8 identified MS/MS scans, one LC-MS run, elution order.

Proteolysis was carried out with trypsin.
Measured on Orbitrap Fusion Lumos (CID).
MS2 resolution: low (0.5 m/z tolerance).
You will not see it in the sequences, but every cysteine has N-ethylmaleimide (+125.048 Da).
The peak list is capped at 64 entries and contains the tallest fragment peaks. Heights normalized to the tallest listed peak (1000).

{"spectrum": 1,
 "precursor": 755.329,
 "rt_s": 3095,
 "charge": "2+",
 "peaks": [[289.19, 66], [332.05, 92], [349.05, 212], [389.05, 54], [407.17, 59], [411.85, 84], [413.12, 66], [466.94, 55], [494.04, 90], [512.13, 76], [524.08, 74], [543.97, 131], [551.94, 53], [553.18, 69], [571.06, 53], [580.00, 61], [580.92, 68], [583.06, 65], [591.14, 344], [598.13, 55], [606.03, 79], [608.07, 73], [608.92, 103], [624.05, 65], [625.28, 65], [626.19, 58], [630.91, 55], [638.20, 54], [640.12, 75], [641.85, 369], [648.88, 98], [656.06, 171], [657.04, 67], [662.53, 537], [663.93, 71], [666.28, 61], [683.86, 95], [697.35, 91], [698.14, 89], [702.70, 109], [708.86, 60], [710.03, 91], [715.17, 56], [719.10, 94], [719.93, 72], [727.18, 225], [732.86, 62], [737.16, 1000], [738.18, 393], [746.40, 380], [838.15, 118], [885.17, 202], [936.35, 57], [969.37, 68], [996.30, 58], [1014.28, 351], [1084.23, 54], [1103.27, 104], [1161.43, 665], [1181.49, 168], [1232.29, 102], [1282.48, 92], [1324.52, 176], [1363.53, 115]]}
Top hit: NAYFECIHEMK (99%)
Theoretical neutral mass: 1508.6428 Da; Backbone bonds with an ion: 8 of 10; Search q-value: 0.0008; Stretches of unproven order: N1-A2, C6-I7
Marked peaks:
332.05 → b3-NH3
349.05 → b3
389.05 → y3-H2O
407.17 → y3
543.97 → y4
608.07 → b5-NH3
640.12 → y5-NH3
662.53 → y9 2+
746.40 → parent-H2O 2+
885.17 → y6
996.30 → y7-H2O
1014.28 → y7
1103.27 → b8
1161.43 → y8
1232.29 → b9
1324.52 → y9
1363.53 → b10

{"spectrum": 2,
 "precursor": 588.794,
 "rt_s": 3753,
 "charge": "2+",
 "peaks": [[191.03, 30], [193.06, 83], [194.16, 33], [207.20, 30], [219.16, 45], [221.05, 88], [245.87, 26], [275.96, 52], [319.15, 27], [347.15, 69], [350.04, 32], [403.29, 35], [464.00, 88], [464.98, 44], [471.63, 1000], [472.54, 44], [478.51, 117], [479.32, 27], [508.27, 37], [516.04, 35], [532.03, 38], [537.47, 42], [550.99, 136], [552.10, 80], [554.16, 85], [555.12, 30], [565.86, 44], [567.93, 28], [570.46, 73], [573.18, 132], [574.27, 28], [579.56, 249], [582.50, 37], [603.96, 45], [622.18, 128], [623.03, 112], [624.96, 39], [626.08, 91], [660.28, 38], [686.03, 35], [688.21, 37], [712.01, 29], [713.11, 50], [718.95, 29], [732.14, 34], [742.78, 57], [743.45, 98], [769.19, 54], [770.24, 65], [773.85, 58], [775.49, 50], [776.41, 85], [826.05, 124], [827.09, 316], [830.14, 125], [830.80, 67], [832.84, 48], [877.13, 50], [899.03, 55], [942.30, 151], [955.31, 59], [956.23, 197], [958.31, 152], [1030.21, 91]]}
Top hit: AFGASGIGLCR (99%)
Theoretical neutral mass: 1175.5757 Da; Backbone bonds with an ion: 6 of 10; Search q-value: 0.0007; Stretches of unproven order: A1-F2, G6-I7, G8-L9, C10-R11
Marked peaks:
191.03 → a2
219.16 → b2
275.96 → b3
319.15 → a4
347.15 → b4
403.29 → y2
573.18 → y4
574.27 → y4 isotope
579.56 → parent-H2O 2+
743.45 → y6
830.14 → y7
958.31 → y9

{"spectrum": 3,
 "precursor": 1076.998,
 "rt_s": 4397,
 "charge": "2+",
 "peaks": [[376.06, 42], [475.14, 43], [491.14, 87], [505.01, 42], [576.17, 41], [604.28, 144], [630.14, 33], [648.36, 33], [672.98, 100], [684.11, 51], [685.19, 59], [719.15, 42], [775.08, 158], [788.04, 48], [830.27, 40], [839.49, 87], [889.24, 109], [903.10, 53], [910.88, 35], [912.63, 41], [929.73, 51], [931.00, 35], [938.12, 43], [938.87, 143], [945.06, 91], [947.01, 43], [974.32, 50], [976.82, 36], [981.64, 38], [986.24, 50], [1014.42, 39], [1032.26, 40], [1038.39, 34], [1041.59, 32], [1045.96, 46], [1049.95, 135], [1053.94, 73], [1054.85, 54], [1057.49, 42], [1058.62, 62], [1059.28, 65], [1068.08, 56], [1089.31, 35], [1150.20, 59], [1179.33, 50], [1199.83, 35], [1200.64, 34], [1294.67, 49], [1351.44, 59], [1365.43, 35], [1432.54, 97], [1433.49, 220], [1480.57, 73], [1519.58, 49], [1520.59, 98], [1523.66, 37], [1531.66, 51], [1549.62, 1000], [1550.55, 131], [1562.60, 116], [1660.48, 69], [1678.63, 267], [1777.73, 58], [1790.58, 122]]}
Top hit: IYVVEPTGDFEDDPNVTDK (99%)
Theoretical neutral mass: 2151.9848 Da; Backbone bonds with an ion: 11 of 18; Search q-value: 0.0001; Stretches of unproven order: I1-Y2, P6-T7, G8-D9, E11-D12, N15-V16, T17-K19
Marked peaks:
376.06 → b3
475.14 → b4
576.17 → y5
604.28 → b5
775.08 → y14 2+
889.24 → y16 2+
938.87 → y17 2+
974.32 → b9
1014.42 → y9-H2O
1032.26 → y9
1068.08 → parent-H2O 2+
1179.33 → y10
1351.44 → y12
1365.43 → b12
1480.57 → b13
1531.66 → y14-H2O
1549.62 → y14
1550.55 → y14 isotope
1678.63 → y15
1777.73 → y16
1790.58 → b16

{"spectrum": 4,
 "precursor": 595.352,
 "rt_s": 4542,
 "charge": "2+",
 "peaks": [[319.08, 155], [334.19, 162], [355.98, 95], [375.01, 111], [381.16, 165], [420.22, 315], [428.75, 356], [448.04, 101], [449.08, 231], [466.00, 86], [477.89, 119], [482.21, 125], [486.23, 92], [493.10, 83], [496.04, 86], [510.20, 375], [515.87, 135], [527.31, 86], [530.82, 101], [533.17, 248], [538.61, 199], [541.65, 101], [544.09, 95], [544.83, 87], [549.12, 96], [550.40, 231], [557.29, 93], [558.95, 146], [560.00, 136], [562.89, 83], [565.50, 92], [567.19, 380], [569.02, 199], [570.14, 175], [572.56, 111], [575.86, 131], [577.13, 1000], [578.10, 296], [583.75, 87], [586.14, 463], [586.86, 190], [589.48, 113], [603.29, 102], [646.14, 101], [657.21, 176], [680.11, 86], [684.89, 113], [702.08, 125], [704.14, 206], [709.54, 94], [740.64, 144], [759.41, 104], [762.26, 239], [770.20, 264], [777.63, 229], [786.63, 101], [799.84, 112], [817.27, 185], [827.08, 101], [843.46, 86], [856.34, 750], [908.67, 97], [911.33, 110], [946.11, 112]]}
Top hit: LGYPLLLGTSR (99%)
Theoretical neutral mass: 1188.6867 Da; Backbone bonds with an ion: 6 of 10; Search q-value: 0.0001; Stretches of unproven order: L1-G2, G8-R11
Marked peaks:
334.19 → b3
420.22 → y4
428.75 → y8 2+
510.20 → y9 2+
533.17 → y5
544.09 → b5
586.14 → parent-H2O 2+
646.14 → y6
657.21 → b6
759.41 → y7
770.20 → b7
856.34 → y8

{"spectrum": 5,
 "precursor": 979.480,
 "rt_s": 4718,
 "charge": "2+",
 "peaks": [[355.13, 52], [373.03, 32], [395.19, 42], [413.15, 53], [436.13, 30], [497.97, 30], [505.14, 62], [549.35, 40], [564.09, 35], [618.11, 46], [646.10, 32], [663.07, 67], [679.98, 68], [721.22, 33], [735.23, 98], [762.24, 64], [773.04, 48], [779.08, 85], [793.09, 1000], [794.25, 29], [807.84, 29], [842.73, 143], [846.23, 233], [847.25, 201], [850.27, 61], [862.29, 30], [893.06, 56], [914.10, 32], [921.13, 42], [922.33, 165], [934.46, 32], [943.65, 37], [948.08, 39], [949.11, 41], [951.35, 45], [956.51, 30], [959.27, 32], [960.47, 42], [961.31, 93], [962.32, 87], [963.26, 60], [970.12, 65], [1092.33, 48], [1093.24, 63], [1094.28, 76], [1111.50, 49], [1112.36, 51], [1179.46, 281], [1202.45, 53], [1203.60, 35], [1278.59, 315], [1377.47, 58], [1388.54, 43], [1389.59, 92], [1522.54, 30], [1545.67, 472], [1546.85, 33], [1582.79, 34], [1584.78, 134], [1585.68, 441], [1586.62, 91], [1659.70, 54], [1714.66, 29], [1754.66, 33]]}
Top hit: NPSNPAVVSEIDGEITMGK (99%)
Theoretical neutral mass: 1956.9463 Da; Backbone bonds with an ion: 12 of 18; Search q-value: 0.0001; Stretches of unproven order: P2-S3, P5-A6, E10-I11, G13-E14, T16-M17, G18-K19
Marked peaks:
395.19 → b4-H2O
413.15 → b4
436.13 → y4
549.35 → y5
564.09 → b6-NH3
663.07 → b7-NH3
735.23 → y7
762.24 → b8-NH3
779.08 → b8
850.27 → y8
922.33 → y18 2+
1092.33 → y10
1179.46 → y11
1278.59 → y12
1377.47 → y13
1522.54 → b15
1545.67 → y15
1546.85 → y15 isotope
1659.70 → y16
1754.66 → b17

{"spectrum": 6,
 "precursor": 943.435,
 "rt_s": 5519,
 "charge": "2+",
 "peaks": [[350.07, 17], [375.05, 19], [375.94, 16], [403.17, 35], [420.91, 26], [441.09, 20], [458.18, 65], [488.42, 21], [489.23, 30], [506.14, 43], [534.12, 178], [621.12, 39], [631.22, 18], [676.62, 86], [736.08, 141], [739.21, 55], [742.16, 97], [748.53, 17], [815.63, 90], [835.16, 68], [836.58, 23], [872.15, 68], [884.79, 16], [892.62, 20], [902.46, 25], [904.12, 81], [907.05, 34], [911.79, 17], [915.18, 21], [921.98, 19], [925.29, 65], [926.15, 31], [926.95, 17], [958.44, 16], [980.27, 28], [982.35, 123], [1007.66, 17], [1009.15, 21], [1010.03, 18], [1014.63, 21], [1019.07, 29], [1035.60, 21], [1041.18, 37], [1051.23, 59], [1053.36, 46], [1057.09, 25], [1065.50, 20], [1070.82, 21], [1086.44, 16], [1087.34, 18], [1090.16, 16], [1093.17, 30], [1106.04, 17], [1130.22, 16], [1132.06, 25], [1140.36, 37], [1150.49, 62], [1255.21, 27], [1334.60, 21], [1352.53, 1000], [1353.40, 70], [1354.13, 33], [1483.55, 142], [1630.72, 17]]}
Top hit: AALFMPDSAFVDSTEER (99%)
Theoretical neutral mass: 1884.8564 Da; Backbone bonds with an ion: 10 of 16; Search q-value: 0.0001; Stretches of unproven order: A1-L3, S13-R17
Marked peaks:
403.17 → b4
506.14 → a5
534.12 → y4 or b5
621.12 → y5
631.22 → b6
676.62 → y12 2+
736.08 → y6
742.16 → y13 2+
815.63 → y14 2+
835.16 → y7
904.12 → b9
982.35 → y8
1051.23 → b10
1053.36 → y9
1140.36 → y10
1150.49 → b11
1352.53 → y12 or b13
1483.55 → y13

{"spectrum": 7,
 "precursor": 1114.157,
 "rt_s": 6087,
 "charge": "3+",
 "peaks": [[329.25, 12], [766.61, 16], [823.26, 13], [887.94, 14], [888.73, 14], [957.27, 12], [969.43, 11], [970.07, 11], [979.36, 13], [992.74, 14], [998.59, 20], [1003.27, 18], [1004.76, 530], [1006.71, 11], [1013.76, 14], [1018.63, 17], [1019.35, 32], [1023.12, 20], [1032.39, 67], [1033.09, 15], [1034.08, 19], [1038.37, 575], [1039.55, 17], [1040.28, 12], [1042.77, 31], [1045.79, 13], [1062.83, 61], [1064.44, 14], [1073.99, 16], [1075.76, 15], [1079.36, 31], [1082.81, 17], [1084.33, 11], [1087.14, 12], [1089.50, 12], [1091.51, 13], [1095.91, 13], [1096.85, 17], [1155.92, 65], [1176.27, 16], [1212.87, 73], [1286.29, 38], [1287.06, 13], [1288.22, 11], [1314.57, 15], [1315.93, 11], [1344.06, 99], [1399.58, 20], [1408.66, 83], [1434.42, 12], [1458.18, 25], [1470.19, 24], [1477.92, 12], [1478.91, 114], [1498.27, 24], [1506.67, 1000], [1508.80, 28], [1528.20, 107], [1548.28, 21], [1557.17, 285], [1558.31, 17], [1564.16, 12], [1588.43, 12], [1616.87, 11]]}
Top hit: NITPVEDFNWDAYENGEAVTSMSHEDLEK (99%)
Theoretical neutral mass: 3339.4514 Da; Backbone bonds with an ion: 9 of 28; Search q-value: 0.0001; Stretches of unproven order: N1-I2, D7-F8, D11-S23, H24-K29
Marked peaks:
1038.37 → y27 3+
1062.83 → y19 2+
1155.92 → y20 2+
1212.87 → y21 2+
1286.29 → b23 2+
1344.06 → y23 2+
1408.66 → y24 2+
1458.18 → y25 2+
1506.67 → y26 2+
1548.28 → y27-H2O 2+
1557.17 → y27 2+

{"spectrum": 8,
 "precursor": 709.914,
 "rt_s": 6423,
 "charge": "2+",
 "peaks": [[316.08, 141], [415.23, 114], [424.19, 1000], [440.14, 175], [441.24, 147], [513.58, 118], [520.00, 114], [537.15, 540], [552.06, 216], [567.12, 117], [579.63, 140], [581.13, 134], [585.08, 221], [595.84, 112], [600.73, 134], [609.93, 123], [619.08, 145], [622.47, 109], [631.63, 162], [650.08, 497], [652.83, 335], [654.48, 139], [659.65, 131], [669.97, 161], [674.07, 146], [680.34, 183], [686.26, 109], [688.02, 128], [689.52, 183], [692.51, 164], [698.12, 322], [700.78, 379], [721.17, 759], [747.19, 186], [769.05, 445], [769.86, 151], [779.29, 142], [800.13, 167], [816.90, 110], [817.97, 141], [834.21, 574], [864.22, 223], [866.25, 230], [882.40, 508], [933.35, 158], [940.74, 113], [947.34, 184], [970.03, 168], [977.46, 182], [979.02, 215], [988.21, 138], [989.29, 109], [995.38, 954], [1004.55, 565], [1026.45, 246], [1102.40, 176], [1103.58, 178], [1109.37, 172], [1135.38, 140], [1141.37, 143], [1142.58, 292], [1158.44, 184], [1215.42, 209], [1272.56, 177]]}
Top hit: VSEVGLIAILNYK (99%)
Theoretical neutral mass: 1417.8181 Da; Backbone bonds with an ion: 10 of 12; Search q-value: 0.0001; Stretches of unproven order: V1-E3
Marked peaks:
316.08 → b3
415.23 → b4
424.19 → y3
520.00 → y4-NH3
537.15 → y4
567.12 → b6-H2O
585.08 → b6
650.08 → y5
698.12 → b7
700.78 → parent-H2O 2+
721.17 → y6
769.05 → b8
769.86 → b8 isotope
834.21 → y7
864.22 → b9-H2O
882.40 → b9
947.34 → y8
977.46 → b10-H2O
995.38 → b10
1004.55 → y9
1103.58 → y10
1109.37 → b11
1215.42 → y11-NH3
1272.56 → b12